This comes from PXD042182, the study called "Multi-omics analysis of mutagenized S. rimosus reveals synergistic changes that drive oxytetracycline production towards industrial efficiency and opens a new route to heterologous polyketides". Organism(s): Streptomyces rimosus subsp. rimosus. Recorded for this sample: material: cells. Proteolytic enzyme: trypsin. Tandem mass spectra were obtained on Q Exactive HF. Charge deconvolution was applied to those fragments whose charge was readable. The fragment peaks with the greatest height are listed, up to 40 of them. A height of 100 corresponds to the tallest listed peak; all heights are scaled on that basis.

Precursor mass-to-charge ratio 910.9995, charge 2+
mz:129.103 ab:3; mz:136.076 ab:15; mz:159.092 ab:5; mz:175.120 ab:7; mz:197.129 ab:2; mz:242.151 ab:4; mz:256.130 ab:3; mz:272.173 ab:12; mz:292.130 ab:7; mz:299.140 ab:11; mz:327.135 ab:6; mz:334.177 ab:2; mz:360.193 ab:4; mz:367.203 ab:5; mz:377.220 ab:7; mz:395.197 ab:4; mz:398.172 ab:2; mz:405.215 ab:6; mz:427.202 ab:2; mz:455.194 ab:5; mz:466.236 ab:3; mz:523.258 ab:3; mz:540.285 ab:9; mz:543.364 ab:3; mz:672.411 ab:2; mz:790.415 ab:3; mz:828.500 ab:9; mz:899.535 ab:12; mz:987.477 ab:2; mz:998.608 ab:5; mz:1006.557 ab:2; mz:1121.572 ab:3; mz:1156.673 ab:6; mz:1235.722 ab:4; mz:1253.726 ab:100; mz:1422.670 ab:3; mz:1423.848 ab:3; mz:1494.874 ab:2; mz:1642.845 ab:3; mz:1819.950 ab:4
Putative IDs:
1) YYAGLPGTVAGVEALIAR - 99%
Modified residues: none | Explained intensity: 72% | Bond coverage: 11 of 17 | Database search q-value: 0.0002 | Protein match: Aminomethyltransferase (gcvT1, A0ABY3YZ27) | Taxon: Streptomyces rimosus | Measured neutral mass: 1819.984 Da | Stretches of unproven order: G7-T8, G11-V12, A14-A17
Annotated peaks: 136.076: imm. Y, 175.120: y1+, 242.151: AGL internal, 256.130: PGT internal, 292.130: YAG internal, 299.140: a2+, 327.135: b2+, 398.172: b3+, 405.215: YAGL internal, 427.202: a4+, 455.194: b4+, 543.364: y5+, 672.411: y6+, 828.500: y8+, 899.535: y9+, 998.608: y10+, 1156.673: y12+, 1235.722: y13-H2O+, 1253.726: y13+, 1494.874: y16+